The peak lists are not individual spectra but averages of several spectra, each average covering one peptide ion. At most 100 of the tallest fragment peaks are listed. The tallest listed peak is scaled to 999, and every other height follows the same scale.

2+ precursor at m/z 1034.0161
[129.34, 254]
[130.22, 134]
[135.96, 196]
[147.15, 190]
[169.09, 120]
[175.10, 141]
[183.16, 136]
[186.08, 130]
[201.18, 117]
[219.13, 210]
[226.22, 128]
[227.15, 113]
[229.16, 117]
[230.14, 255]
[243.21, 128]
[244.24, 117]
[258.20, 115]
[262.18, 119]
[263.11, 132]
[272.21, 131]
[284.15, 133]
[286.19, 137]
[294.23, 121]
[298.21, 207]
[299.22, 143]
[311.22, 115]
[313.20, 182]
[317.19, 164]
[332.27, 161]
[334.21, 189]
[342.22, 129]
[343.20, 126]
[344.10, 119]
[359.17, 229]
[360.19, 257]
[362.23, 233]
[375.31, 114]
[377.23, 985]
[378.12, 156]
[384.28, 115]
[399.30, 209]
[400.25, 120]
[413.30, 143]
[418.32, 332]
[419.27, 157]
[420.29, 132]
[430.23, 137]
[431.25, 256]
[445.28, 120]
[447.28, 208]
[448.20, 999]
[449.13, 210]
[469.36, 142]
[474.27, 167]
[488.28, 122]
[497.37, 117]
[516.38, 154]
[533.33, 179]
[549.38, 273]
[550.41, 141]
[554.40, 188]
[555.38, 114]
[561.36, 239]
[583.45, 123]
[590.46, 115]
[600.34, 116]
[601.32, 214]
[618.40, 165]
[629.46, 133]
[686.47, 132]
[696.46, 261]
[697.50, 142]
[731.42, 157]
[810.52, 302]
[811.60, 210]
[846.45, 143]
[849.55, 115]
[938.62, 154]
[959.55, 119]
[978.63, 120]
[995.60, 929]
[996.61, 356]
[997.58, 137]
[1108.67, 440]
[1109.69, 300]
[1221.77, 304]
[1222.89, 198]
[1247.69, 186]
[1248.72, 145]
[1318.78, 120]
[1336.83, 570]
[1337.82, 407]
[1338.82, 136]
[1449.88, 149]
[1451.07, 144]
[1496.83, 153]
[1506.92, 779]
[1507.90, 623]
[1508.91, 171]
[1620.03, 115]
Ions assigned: y1 +K at 147.15, y3 +GL at 317.19, y4 +T at 418.32, y5 +M at 549.38, y6 +F at 696.46, y7 +N at 810.52, y8 +Q at 938.62, y9 +G at 995.60, y10 +I at 1108.67, y11 +I at 1221.77, y12 +D at 1336.83, y13 +I at 1449.88, y14 +G at 1506.92, y15 +I at 1620.03, b2 +ND at 230.14, b3 +M(ox) at 377.23, b4 +A at 448.20, b5 +I at 561.36, b6 +G at 618.40, b7 +I at 731.42, b8 +D at 846.45, b9 +I at 959.55, y12-H2O at 1318.78, b3-H2O at 359.17, b3-NH3 at 360.19, b4-H2O at 430.23, b4-NH3 at 431.25, b6-H2O at 600.34, b6-NH3 at 601.32, a5 at 533.33, b3 M+1 at 378.12, b4 M+1 at 449.13, y6 M+1 at 697.50, y9 M+1 at 996.61, y10 M+1 at 1109.69, y11 M+1 at 1222.89, y12 M+1 at 1337.82, y13 M+1 at 1451.07, y14 M+1 at 1507.90
Suggested sequence: NDM(ox)AIGIDIIGQNFMTGLK - firm
Chemical formula: C89H147N23O29S2
Order not fixed by the main ion series: N1-D2, G17-L18

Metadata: The sample comes from Zea mays. Which fragmentation method? HCD. Low-resolution MS/MS; allow 0.5 m/z on fragment masses.